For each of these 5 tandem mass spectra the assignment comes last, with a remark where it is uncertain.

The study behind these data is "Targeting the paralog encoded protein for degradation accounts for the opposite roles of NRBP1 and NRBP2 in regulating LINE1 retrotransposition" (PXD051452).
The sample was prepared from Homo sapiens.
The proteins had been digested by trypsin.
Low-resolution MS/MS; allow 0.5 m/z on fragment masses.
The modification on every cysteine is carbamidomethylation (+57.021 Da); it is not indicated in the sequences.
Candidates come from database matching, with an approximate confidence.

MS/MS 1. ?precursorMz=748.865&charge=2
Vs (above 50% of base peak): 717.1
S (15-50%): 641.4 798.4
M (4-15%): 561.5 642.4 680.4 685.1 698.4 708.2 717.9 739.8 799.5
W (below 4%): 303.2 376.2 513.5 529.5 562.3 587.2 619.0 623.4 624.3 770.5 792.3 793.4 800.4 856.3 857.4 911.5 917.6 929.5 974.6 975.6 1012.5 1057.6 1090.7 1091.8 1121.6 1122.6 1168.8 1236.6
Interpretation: M[Oxidation]LDM[Oxidation]GFEPQIRK
Estimated confidence: 0.99
Elemental formula: C64H105N17O20S2
Peak identities: 303.2 -> y2; 641.4 -> y5; 770.5 -> y6; 974.6 -> y8; 1121.6 -> y9; 561.5 -> y9^2; 619.0 -> y10^2; 376.2 -> b3; 856.3 -> b7; 623.4 -> y5-H2O; 739.8 -> prec-H2O^2; 642.4 -> y5 iso1; 857.4 -> b7 iso1; 975.6 -> y8 iso1; 1122.6 -> y9 iso1

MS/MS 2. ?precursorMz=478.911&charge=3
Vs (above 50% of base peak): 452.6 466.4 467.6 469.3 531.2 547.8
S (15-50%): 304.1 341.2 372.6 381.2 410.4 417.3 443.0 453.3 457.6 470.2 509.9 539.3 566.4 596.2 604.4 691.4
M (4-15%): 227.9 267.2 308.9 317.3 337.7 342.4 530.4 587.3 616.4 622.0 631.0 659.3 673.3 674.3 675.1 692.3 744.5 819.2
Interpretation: KVIQM[Oxidation]QCNLER
Estimated confidence: 0.99
Elemental formula: C58H103N19O19S2
Peak identities: 304.1 -> y2; 417.3 -> y3; 531.2 -> y4; 691.4 -> y5; 819.2 -> y6; 410.4 -> y6^2; 547.8 -> y8^2; 604.4 -> y9^2; 341.2 -> b3; 469.3 -> b4; 616.4 -> b5; 308.9 -> b5^2; 744.5 -> b6; 372.6 -> b6^2; 452.6 -> b7^2; 509.9 -> b8^2; 566.4 -> b9^2; 631.0 -> b10^2; 673.3 -> y5-H2O; 622.0 -> b10-H2O^2; 692.3 -> y5 iso1

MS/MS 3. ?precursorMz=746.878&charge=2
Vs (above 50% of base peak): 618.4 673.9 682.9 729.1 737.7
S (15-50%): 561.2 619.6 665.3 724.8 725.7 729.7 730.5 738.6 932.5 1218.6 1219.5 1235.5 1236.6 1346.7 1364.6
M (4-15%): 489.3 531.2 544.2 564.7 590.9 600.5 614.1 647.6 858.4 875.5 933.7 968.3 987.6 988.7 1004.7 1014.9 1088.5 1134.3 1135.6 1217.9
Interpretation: KETSDGEKETIQK
Estimated confidence: 0.99
Elemental formula: C61H105N17O26
Peak identities: 489.3 -> y4; 618.4 -> y5; 875.5 -> y7; 932.5 -> y8; 1235.5 -> y11; 1364.6 -> y12; 682.9 -> y12^2; 561.2 -> b5; 1218.6 -> b11; 1346.7 -> b12; 544.2 -> b5-NH3; 1088.5 -> b10-NH3; 673.9 -> b12^2 or y12-H2O^2; 737.7 -> prec-H2O^2; 933.7 -> y8 iso1; 1219.5 -> b11 iso1

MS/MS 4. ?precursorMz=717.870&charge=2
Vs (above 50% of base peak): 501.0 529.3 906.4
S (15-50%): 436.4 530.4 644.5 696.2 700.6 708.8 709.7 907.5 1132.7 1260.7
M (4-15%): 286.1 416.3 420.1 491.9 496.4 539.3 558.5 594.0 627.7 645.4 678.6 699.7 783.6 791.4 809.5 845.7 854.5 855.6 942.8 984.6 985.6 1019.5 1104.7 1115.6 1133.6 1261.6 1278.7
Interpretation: FTADEARDLIQR
Estimated confidence: 0.99
Elemental formula: C61H99N19O21
Peak identities: 416.3 -> y3; 529.3 -> y4; 436.4 -> y7^2; 501.0 -> y8^2; 558.5 -> y9^2; 594.0 -> y10^2; 791.4 -> b7; 906.4 -> b8; 1019.5 -> b9; 1132.7 -> b10; 1260.7 -> b11; 286.1 -> y2-NH3; 854.5 -> y7-NH3; 491.9 -> y8-H2O^2; 1104.7 -> a10; 644.5 -> y5 or y11^2; 708.8 -> prec-H2O^2; 530.4 -> y4 iso1; 855.6 -> y7-NH3 iso1; 907.5 -> b8 iso1; 1133.6 -> b10 iso1; 1261.6 -> b11 iso1

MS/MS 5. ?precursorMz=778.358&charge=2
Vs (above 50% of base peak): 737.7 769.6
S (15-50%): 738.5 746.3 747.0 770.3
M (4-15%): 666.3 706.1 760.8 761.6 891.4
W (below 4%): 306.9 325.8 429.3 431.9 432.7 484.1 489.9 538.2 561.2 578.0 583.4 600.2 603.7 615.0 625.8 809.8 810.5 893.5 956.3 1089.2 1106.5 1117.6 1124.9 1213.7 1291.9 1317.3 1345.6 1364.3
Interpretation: QLTQEM[Oxidation]M[Oxidation]TEKER
Estimated confidence: 0.60
Peak identities: 431.9 -> y3; 561.2 -> y4; 956.3 -> y7; 747.0 -> b6; 1364.3 -> b11-NH3; 769.6 -> prec-H2O^2; 770.3 -> prec-NH3^2